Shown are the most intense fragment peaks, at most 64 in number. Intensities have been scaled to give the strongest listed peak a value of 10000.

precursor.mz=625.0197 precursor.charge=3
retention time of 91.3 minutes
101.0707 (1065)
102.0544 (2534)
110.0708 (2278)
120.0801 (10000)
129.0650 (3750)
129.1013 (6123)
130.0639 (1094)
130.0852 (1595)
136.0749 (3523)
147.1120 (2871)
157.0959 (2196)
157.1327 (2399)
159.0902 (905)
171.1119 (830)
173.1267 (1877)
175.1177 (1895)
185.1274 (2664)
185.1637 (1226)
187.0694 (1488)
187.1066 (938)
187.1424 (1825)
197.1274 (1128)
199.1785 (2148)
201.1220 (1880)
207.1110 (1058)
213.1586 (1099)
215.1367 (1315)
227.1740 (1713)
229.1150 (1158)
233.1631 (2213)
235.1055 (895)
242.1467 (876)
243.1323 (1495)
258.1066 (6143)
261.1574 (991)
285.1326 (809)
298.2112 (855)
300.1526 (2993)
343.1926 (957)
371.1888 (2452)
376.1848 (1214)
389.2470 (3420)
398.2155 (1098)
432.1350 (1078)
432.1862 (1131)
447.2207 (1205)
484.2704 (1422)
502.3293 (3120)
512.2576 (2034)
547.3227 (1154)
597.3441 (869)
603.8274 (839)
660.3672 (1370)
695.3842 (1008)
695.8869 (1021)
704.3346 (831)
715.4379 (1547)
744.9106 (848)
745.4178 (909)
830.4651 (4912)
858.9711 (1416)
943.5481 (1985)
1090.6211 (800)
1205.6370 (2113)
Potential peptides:
1) AGELIALDFIDNVIK(gg)K, very high
Modifications: a diglycine remnant of ubiquitin on K15
Formula: C85H141N21O26
Theoretical neutral mass: 1872.0357 Da
Share of listed intensity explained: 53%
Backbone bonds with an ion: 12 of 15
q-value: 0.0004
Observed mass: 1872.037 Da
Order not fixed by the main ion series: A1-G2, A6-L7, N12-V13
Peak annotations:
m/z 101.0707: a2
m/z 102.0544: immonium E
m/z 120.0801: immonium F
m/z 129.0650: b2
m/z 129.1013: y1-H2O
m/z 130.0852: y1-NH3
m/z 147.1120: y1
m/z 258.1066: b3
m/z 298.2112: internal-LIA
m/z 300.1526: internal-GEL
m/z 343.1926: a4
m/z 371.1888: b4
m/z 376.1848: internal-LDF
m/z 389.2470: y2
m/z 447.2207: internal-ALDF
m/z 484.2704: b5
m/z 502.3293: y3
m/z 695.3842: y11++
m/z 695.8869: y11++ M+1
m/z 715.4379: y5
m/z 830.4651: y6
m/z 943.5481: y7
m/z 1090.6211: y8
m/z 1205.6370: y9

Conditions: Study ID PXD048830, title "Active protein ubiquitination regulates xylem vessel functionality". organism=Arabidopsis thaliana. Proteins were proteolysed with trypsin. Data were collected with HCD fragmentation on Q Exactive Plus.